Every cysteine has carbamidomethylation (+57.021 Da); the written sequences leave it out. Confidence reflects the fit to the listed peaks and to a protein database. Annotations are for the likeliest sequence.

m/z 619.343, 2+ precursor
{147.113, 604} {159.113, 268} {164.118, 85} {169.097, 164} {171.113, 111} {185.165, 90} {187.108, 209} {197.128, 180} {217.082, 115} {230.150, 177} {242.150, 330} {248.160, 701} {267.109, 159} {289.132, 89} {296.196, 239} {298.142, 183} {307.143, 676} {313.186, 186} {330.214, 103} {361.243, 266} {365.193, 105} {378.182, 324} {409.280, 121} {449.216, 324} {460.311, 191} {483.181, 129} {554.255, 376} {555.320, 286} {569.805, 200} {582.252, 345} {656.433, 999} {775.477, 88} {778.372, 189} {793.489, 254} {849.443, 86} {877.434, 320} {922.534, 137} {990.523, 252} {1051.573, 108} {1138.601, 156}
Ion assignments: y1 = 147.11, a2 = 159.11, b2-H2O = 169.10, b2 = 187.11, PV internal = 197.13, SQ(deam) internal = 217.08, y2-H2O = 230.15, y2 = 248.16, EH internal = 267.11, PVV internal = 296.20, b3-H2O = 298.14, y3 = 361.24, PVVL internal = 409.28, y4 = 460.31, SQ(deam)EH internal = 483.18, a5 = 554.26, y10^2 = 569.81, b5 = 582.25, y6 = 656.43, y7-H2O = 775.48, b7 = 778.37, y7 = 793.49, a8 = 849.44, b8 = 877.43, y8 = 922.53, b9 = 990.52, y9 = 1051.57, y10 = 1138.60
Best hit: VSQ(deam)EHPVVLTK
Estimated probability: 99%
PTMs: deamidation on Q3; Elemental formula: C55H92N14O18; Intensity explained: 73%; Backbone bonds with an ion: 9 of 10; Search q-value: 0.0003; Species: Rattus norvegicus; Precursor neutral mass: 1236.671 Da; Stretches of unproven order: P6-V7

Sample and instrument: This one is from Rattus norvegicus. Digestion of the proteins employed trypsin. Instrument: Q Exactive, HCD.